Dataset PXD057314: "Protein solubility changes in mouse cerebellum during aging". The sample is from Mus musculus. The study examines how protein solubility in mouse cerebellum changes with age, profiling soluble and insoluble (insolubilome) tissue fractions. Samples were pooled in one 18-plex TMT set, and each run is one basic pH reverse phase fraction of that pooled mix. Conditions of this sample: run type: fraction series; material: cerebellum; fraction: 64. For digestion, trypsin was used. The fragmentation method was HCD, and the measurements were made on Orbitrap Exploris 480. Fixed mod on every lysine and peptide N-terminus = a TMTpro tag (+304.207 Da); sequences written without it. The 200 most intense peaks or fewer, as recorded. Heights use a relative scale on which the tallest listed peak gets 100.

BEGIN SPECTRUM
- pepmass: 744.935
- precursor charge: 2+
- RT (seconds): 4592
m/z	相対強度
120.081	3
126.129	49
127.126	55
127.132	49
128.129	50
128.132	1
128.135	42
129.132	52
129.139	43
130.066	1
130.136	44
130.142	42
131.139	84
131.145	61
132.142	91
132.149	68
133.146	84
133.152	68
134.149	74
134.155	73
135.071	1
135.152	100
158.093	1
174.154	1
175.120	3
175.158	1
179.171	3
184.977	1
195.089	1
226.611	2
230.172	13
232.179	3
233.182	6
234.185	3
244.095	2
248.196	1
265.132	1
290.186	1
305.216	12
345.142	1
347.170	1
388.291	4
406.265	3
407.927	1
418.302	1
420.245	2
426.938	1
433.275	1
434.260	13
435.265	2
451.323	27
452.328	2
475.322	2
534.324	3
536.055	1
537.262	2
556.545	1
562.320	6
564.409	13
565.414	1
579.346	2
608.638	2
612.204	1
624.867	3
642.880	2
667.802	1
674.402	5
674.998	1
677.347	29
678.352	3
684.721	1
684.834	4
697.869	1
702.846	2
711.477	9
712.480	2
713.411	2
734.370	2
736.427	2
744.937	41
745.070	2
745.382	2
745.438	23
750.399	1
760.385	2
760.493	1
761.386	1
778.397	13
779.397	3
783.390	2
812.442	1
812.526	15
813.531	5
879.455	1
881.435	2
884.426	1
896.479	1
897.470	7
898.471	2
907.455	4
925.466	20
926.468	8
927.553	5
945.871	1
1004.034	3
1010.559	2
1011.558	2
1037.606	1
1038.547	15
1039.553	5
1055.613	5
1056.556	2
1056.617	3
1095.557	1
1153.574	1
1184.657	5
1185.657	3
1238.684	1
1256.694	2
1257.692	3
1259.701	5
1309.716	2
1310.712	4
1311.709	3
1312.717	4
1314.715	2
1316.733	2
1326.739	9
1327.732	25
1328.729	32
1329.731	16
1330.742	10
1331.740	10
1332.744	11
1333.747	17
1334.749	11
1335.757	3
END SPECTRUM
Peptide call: EQDTFLK
Estimated confidence: 99%
Modifications: only the fixed ones
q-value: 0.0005
Source protein: Serine/threonine-protein kinase LMTK2 (Lmtk2, Q3TYD6)
Location: 177-183
Organism: Mus musculus
Precursor neutral mass: 1487.855 Da
Residues whose order the peaks leave open: none
Fragment matches: 120.08 [imm. F] | 126.13 [reporter] | 127.13 [reporter] | 127.13 [reporter] | 128.13 [reporter] | 128.13 [reporter] | 128.14 [reporter] | 129.13 [reporter] | 129.14 [reporter] | 130.14 [reporter] | 130.14 [reporter] | 131.14 [reporter] | 131.15 [reporter] | 132.14 [reporter] | 132.15 [reporter] | 133.15 [reporter] | 133.15 [reporter] | 134.15 [reporter] | 134.16 [reporter] | 135.15 [reporter] | 244.10 [internal QD] | 305.22 [cleaved tag] | 345.14 [internal QDT] | 406.27 [a1] | 434.26 [b1] | 435.27 [b1 13C] | 451.32 [y1] | 452.33 [y1 13C] | 534.32 [a2] | 562.32 [b2] | 564.41 [y2] | 565.41 [y2 13C] | 677.35 [b3] | 678.35 [b3 13C] | 711.48 [y3] | 712.48 [y3 13C] | 736.43 [p-NH3++] | 744.94 [p++] | 745.44 [p++ 13C] | 750.40 [a4] | 760.39 [b4-H2O] | 761.39 [b4-H2O 13C] | 778.40 [b4] | 779.40 [b4 13C] | 812.53 [y4] | 813.53 [y4 13C] | 897.47 [a5] | 898.47 [a5 13C] | 907.46 [b5-H2O] | 925.47 [b5] | 926.47 [b5 13C] | 927.55 [y5] | 1010.56 [a6] | 1011.56 [a6 13C] | 1037.61 [y6-H2O] | 1038.55 [b6] | 1039.55 [b6 13C] | 1055.61 [y6] | 1056.62 [y6 13C]